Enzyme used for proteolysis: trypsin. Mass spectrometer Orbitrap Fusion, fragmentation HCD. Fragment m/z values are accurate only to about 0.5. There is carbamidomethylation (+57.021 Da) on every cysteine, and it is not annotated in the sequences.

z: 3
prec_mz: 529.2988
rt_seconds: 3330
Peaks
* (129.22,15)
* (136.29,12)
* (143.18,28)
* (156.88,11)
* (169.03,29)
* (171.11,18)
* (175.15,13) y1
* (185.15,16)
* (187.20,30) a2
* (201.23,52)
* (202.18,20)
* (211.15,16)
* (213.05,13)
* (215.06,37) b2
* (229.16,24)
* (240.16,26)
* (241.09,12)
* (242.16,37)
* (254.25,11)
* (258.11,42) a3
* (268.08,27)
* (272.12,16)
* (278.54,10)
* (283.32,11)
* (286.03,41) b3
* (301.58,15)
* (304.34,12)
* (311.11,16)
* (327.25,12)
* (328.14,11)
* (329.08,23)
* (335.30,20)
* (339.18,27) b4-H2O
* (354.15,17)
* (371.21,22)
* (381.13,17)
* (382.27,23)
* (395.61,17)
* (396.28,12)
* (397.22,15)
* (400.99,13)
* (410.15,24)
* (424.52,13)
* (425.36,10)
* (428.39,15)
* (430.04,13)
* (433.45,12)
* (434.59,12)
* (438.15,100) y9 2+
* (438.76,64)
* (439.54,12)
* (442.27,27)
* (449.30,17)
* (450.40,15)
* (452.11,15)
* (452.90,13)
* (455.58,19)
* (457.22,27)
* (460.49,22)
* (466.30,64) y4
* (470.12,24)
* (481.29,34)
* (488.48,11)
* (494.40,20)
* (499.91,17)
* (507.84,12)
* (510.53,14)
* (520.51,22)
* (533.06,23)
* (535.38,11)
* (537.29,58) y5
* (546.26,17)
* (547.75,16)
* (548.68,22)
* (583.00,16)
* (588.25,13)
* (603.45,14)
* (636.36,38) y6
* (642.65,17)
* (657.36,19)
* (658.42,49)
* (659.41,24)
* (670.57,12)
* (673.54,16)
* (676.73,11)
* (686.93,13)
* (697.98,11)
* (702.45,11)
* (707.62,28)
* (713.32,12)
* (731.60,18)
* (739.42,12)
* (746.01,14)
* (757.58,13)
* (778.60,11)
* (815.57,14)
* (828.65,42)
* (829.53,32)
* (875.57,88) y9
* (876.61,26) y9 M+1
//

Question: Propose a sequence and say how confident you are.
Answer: VDAALAGLPAAVAPHGR (confident)